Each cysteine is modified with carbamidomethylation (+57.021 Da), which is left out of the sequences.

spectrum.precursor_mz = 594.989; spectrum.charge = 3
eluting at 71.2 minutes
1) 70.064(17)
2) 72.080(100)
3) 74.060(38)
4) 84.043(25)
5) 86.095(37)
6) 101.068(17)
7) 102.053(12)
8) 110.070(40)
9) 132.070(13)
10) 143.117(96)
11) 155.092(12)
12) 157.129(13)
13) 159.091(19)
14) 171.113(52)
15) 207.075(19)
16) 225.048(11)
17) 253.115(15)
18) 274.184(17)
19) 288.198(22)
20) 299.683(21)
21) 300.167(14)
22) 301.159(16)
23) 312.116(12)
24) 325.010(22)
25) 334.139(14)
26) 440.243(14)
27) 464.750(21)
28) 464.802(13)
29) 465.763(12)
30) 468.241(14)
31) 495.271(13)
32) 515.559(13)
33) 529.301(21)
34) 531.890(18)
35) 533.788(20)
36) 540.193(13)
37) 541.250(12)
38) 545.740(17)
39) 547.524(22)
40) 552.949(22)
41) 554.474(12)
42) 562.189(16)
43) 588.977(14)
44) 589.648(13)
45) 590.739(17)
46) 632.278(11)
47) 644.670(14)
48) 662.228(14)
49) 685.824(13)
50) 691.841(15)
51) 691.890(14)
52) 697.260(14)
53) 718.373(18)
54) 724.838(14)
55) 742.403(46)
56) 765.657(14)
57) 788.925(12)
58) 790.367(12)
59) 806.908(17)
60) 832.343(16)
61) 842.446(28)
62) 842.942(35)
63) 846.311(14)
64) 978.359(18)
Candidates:
* VAETFGIHPLTVEDVR [probable]
Modified residues: none
Chemical formula: C80H127N21O25
Backbone bonds with an ion: 6 of 15
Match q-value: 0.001
Source protein: Magnesium transport protein CorA (corA, I3R5G2)
Location: 43-58
Identified fragments: imm V (72.080), a2 (143.117), b2 (171.113), y13++ (742.403), imm H (110.070), imm T (74.060), imm L/I (86.095), y15++ isotope (842.942), y15++ (842.446), imm E-H2O (84.043), y8++ (464.750), b7 (718.373), y14++ (806.908), imm P (70.064), y2 (274.184), p-H2O+++ (588.977), imm E (102.053)

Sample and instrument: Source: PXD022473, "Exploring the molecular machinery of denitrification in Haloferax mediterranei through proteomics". The specimen is from Haloferax mediterranei ATCC 33500. Peptides were generated by digestion with trypsin. The fragmentation method was CID.